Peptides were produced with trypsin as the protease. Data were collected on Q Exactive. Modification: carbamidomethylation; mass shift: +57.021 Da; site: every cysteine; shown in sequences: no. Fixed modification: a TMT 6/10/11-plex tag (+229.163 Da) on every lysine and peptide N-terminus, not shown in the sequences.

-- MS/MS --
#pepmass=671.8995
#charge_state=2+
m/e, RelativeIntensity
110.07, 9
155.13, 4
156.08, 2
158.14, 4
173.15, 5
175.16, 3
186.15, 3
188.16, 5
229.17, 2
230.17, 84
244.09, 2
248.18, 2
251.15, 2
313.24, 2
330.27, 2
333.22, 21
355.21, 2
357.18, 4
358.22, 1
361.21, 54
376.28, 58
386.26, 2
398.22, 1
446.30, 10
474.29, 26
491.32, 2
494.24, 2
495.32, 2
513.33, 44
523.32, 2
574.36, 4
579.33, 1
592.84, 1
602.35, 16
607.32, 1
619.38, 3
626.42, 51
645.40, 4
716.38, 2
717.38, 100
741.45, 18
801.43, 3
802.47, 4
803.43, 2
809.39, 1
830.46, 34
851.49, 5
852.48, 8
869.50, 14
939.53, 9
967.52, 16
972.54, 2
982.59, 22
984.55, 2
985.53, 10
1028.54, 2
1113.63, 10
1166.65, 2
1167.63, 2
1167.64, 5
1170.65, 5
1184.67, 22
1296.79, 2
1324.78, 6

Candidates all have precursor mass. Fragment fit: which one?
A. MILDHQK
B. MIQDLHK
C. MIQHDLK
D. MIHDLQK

B.

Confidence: near certain, 99%
Fragment annotation: 110.07 = H immonium; 230.17 = tag ion; 244.09 = int(QD); 251.15 = int(LH); 333.22 = a1; 357.18 = int(IQD); 361.21 = b1; 376.28 = y1; 446.30 = a2; 474.29 = b2; 494.24 = int(QDLH); 495.32 = y2-H2O; 513.33 = y2; 574.36 = a3; 602.35 = b3; 626.42 = y3; 717.38 = b4; 741.45 = y4; 802.47 = a5; 830.46 = b5; 851.49 = y5-H2O; 852.48 = y5-NH3; 869.50 = y5; 939.53 = a6; 967.52 = b6; 982.59 = y6